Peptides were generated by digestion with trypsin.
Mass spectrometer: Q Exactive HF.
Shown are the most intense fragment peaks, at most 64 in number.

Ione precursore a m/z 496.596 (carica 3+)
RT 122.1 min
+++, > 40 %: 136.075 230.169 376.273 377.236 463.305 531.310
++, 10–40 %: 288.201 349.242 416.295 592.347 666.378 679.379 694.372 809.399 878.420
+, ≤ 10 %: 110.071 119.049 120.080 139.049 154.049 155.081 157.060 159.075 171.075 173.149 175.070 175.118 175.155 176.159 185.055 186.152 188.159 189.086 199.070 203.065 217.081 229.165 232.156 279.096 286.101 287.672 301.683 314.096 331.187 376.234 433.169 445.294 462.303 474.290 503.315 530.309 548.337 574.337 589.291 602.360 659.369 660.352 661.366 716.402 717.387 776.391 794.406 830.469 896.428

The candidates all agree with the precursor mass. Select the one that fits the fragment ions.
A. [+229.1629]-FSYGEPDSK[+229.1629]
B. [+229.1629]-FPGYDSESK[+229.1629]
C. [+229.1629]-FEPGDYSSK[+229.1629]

It is B, [+229.1629]-FPGYDSESK[+229.1629]. Matched b and y ions stand at 4 for A, 12 for B and 5 for C.

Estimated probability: 99%
Assigned peaks: y1 = 376.273 | y2 = 463.305 | y2²⁺ = 232.156 | y3 = 592.347 | y4 = 679.379 | y5 = 794.406 | b1 = 377.236 | b2 = 474.290 | b3 = 531.310 | b4 = 694.372 | b5 = 809.399 | b6 = 896.428 | y2-H2O = 445.294 | y3-H2O = 574.337 | y3-H2O²⁺ = 287.672 | y4-H2O = 661.366 | y4-H2O²⁺ = 331.187 | y5-H2O = 776.391 | b6-H2O = 878.420 | a1 = 349.242 | a3 = 503.315 | a4 = 666.378 | internal PG = 155.081 | internal DS-CO = 175.070 | internal DS-H2O = 185.055 | internal SE-CO = 189.086 | internal SE-H2O = 199.070 | internal DS = 203.065 | internal SE = 217.081 | internal YD = 279.096 | internal PGYD = 433.169 | immonium F = 120.080 | immonium Y = 136.075 | whole tag = 230.169